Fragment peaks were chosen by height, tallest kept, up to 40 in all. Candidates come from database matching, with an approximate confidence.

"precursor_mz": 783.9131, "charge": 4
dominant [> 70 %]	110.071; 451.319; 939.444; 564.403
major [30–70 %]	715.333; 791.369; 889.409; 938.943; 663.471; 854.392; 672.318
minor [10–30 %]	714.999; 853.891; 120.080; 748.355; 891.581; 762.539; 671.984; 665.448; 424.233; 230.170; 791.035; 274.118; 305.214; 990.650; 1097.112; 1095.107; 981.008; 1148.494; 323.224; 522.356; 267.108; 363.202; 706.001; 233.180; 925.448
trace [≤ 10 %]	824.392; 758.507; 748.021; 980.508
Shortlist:
1. (tmtpro)-VGDRN(deam)TEQEEGGEAVHEVEVVIK(tmtpro) [0.90]
PTMs: a TMTpro tag on the N-terminus, deamidation on N5 and a TMTpro tag on K23
Elemental formula: C121[13C]14H220N32[15N]4O48
Theoretical neutral mass: 3131.6232 Da
Intensity explained: 73%
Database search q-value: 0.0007
Species: Homo sapiens
Observed mass: 3131.623 Da
Order not shown by the fragments: V1-N5, T6-E13
Ions assigned: 451.319 is y1, 564.403 is y2, 663.471 is y3, 762.539 is y4, 891.581 is y5, 990.650 is y6, 424.233 is b5++, 853.891 is b13++, 889.409 is b14++, 938.943 is b15++, 671.984 is b16+++, 714.999 is b17+++, 748.021 is b18+++, 791.035 is b19+++, 267.108 is HE internal, 110.071 is immonium H, 305.214 is whole tag, 672.318 is b16+++ isotope, 715.333 is b17+++ isotope, 854.392 is b13++ isotope, 939.444 is b15++ isotope

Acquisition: The biological source of the sample is Homo sapiens. Proteins were subjected to digestion with trypsin. The measurements used Orbitrap Exploris 480 as the mass spectrometer and HCD for fragmentation.